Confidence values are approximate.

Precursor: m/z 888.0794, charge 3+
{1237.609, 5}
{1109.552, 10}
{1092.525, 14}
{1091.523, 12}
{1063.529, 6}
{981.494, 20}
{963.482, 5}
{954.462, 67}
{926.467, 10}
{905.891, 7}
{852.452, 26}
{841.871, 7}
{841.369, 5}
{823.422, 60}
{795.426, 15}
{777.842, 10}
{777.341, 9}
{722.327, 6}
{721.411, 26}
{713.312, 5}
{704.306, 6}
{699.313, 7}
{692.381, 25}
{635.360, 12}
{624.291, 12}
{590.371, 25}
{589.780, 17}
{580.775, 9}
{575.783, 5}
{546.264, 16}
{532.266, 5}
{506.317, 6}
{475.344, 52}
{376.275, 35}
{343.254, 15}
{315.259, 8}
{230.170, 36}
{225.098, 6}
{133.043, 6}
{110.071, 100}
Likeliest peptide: [+229.1629]-IYEGMMHSSC[+57.0215]QQEMMDVK[+229.1629] - very high
PTMs: a TMT 6/10/11-plex tag on the N-terminus, carbamidomethylation on C10 and a TMT 6/10/11-plex tag on K18
Elemental formula: C105[13C]8H182N26[15N]2O35S5
Precursor mass error: +1.1 ppm
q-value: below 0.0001
Protein: Acyl-protein thioesterase 1 (Lypla1, P97823)
Location: 202-219
Stretches of unproven order: S9-C10
Ion assignments:
{1237.609, 5} <y8>
{1109.552, 10} <y7>
{1092.525, 14} <y7-NH3>
{1091.523, 12} <b7>
{1063.529, 6} <a7>
{981.494, 20} <y6>
{963.482, 5} <y6-H2O>
{954.462, 67} <b6>
{926.467, 10} <a6>
{905.891, 7} <b13(2+)>
{852.452, 26} <y5>
{841.871, 7} <b12(2+) 13C>
{841.369, 5} <b12(2+)>
{823.422, 60} <b5>
{795.426, 15} <a5>
{777.842, 10} <y11-NH3(2+)>
{777.341, 9} <b11(2+)>
{722.327, 6} <?>
{721.411, 26} <y4>
{713.312, 5} <b10(2+)>
{704.306, 6} <b10-H2O(2+)>
{699.313, 7} <?>
{692.381, 25} <b4>
{635.360, 12} <b3>
{624.291, 12} <b9-H2O(2+)>
{590.371, 25} <y3>
{589.780, 17} <b8(2+)>
{580.775, 9} <b8-H2O(2+)>
{575.783, 5} <?>
{546.264, 16} <b7(2+)>
{532.266, 5} <?>
{506.317, 6} <b2>
{475.344, 52} <y2>
{376.275, 35} <y1>
{343.254, 15} <b1>
{315.259, 8} <a1>
{230.170, 36} <cleaved tag>
{225.098, 6} <internal HS>
{133.043, 6} <Imm-C(cam)>
{110.071, 100} <Imm-H>

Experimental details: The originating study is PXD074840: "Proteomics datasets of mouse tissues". The biological source of the sample is Mus musculus. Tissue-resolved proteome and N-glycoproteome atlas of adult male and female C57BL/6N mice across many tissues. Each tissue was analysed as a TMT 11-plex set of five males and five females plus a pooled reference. The digest was prepared with trypsin. Setup: Orbitrap Exploris 240, HCD.